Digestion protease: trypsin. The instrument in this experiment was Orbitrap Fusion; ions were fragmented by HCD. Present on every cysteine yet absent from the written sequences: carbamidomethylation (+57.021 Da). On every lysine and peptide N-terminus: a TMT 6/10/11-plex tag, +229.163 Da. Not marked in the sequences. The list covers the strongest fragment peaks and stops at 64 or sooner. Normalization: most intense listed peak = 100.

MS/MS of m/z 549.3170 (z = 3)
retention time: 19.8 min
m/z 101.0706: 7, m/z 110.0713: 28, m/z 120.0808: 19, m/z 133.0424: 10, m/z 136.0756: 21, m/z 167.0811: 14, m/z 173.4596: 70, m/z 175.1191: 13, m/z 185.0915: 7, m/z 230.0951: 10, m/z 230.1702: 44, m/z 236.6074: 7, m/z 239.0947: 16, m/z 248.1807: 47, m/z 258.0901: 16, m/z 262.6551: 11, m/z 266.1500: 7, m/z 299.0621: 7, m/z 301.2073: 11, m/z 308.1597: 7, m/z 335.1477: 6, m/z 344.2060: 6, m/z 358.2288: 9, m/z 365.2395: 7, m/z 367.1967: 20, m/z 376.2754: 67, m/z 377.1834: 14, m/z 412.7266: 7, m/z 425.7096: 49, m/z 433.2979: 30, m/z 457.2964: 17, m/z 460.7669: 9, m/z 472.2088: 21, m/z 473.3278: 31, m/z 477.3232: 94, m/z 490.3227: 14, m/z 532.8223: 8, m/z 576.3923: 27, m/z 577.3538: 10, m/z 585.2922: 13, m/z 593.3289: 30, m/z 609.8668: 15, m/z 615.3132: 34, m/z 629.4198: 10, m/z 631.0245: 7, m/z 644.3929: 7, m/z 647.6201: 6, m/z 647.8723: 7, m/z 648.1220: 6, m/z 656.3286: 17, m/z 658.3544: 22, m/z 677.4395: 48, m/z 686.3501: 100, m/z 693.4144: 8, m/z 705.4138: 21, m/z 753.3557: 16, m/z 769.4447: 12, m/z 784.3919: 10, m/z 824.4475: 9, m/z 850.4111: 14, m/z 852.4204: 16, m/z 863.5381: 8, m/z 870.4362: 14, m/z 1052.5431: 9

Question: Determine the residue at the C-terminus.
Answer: K = lysine.

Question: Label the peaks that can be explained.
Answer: Imm-C(cam) at 133.0424; intact tag at 230.1702; b1 at 301.2073; y1 at 376.2754; y2 at 477.3232; y3 at 576.3923; b4 at 615.3132; a5 at 658.3544; y4 at 677.4395; b5 at 686.3501; b7-H2O at 852.4204; y6 at 863.5381; b7 at 870.4362; b9-H2O at 1052.5431

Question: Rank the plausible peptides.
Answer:
1. APCGAPSVTVTK: high

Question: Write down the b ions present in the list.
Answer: b1, b4, b5 and b7.

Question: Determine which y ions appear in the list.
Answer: y1, y2, y3, y4 and y6.

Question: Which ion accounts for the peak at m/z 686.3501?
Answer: For m/z 686.3501, the assignment is b5: the first 5 residues (APCGA), charge 1+.

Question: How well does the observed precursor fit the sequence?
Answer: With a calculated m/z of 549.3164, the error comes to +1.0 ppm.